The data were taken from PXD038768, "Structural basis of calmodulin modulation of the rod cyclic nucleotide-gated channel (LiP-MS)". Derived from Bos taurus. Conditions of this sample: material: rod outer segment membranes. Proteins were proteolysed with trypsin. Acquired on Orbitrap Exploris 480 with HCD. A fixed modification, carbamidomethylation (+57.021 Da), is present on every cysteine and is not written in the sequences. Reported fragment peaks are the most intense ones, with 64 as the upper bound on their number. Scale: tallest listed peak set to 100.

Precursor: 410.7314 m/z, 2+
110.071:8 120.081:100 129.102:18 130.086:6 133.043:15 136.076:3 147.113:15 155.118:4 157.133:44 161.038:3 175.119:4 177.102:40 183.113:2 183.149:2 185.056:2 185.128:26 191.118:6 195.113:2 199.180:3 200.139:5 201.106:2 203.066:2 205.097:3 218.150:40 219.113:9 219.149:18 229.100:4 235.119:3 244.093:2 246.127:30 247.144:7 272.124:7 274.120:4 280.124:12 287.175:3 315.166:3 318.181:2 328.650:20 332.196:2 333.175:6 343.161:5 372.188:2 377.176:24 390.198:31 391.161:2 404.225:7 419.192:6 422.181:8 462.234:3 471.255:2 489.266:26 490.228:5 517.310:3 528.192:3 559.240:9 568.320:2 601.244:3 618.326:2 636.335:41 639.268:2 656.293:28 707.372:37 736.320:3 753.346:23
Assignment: IAFVGDAK, probability 99%
Error: -1.0 ppm | Share of listed intensity explained: 61% | Bonds covered: 7 of 7 | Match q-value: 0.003 | Organism: Bos taurus | Cleavage: one end was not made by the enzyme | Residues whose order the peaks leave open: none
Explained peaks: Imm-F (120.081), y1-H2O (129.102), y1-NH3 (130.086), y1 (147.113), a2 (157.133), b2 (185.128), internal-AF-CO (191.118), y2-H2O (200.139), y2 (218.150), internal-AF (219.113), internal-FV-CO (219.149), internal-GDA (244.093), internal-FV (247.144), internal-VGD (272.124), y3-H2O (315.166), internal-AFV (318.181), b3 (332.196), y3 (333.175), internal-VGDA (343.161), y4-H2O (372.188), y4 (390.198), internal-FVGD (419.192), y5-H2O (471.255), y5 (489.266), y6-H2O (618.326), y6 (636.335), y7 (707.372)